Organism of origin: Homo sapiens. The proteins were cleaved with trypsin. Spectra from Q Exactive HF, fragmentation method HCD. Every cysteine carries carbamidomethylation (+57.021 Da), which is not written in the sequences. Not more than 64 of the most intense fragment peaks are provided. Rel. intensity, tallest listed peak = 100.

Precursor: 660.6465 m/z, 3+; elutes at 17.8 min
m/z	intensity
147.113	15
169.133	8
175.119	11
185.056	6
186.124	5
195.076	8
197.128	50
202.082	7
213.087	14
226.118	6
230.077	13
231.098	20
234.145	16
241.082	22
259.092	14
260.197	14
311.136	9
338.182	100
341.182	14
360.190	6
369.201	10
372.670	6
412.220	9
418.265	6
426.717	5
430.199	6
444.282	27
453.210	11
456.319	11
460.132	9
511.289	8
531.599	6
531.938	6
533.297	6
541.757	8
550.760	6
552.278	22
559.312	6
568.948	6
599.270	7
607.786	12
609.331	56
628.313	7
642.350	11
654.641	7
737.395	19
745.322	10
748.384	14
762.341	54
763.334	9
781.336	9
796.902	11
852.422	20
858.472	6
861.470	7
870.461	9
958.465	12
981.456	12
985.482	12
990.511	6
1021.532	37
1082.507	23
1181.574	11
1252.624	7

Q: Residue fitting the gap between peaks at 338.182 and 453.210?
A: The gap comes to 115.028. The residue that fits is aspartate (D), residue mass 115.027.

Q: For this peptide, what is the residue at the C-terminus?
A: Arginine, R.

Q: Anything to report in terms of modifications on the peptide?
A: No modifications to list.

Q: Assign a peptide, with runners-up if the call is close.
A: EEEPDKAVTEDGKVDYR
Estimated probability: 0.99

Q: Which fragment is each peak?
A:
- 175.119: y1
- 338.182: y2
- 453.210: y3
- 552.278: y4
- 737.395: y6
- 369.201: y6++
- 852.422: y7
- 426.717: y7++
- 981.456: y8
- 1082.507: y9
- 541.757: y9++
- 1181.574: y10
- 1252.624: y11
- 748.384: y13++
- 796.902: y14++
- 531.599: y14+++
- 259.092: b2
- 360.190: y6-H2O++
- 241.082: b2-H2O
- 781.336: b7-H2O
- 231.098: a2
- 654.641: precursor-H2O+++
- 341.182: internal-PDK
- 412.220: internal-PDKA
- 511.289: internal-PDKAV
- 531.938: y14+++ isotope